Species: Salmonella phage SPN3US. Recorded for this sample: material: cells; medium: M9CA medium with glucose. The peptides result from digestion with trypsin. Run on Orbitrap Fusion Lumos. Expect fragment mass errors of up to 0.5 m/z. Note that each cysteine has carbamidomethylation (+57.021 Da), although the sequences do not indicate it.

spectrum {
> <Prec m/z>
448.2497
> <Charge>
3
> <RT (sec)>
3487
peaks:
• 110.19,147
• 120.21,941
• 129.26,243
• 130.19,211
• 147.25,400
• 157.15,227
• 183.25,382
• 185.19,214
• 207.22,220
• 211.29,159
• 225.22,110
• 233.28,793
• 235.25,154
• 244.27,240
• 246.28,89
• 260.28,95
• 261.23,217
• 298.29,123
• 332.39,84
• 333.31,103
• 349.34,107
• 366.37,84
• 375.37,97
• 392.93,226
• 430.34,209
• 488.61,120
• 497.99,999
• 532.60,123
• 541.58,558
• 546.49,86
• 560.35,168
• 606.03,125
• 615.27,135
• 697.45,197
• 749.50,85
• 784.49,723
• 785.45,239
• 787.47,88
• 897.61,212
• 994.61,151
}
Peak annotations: nothing assigned
Top hit: unknown
Precursor neutral mass: 1341.727 Da